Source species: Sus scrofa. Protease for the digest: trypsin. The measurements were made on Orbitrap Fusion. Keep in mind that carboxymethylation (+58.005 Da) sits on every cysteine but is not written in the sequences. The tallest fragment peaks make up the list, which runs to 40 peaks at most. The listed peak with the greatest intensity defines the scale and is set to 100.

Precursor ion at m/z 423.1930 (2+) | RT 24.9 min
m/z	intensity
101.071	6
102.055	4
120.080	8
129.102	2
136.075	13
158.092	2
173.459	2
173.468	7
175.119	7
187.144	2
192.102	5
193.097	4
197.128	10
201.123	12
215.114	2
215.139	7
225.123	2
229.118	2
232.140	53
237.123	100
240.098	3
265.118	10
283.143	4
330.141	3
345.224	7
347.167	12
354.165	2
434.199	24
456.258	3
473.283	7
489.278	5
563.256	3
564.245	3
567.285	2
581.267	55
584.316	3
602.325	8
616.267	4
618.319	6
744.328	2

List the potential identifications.
TYFSN[Deamidated]GR - 99%

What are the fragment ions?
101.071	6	unassigned
102.055	4	unassigned
120.080	8	immonium F
129.102	2	unassigned
136.075	13	immonium Y
158.092	2	y1-NH3
173.459	2	unassigned
173.468	7	unassigned
175.119	7	y1
187.144	2	unassigned
192.102	5	unassigned
193.097	4	unassigned
197.128	10	unassigned
201.123	12	unassigned
215.114	2	y2-NH3
215.139	7	unassigned
225.123	2	unassigned
229.118	2	unassigned
232.140	53	y2
237.123	100	a2
240.098	3	unassigned
265.118	10	b2
283.143	4	unassigned
330.141	3	y3-NH3
345.224	7	unassigned
347.167	12	y3
354.165	2	unassigned
434.199	24	y4
456.258	3	unassigned
473.283	7	unassigned
489.278	5	unassigned
563.256	3	y5-H2O
564.245	3	y5-NH3
567.285	2	unassigned
581.267	55	y5
584.316	3	unassigned
602.325	8	unassigned
616.267	4	unassigned
618.319	6	unassigned
744.328	2	y6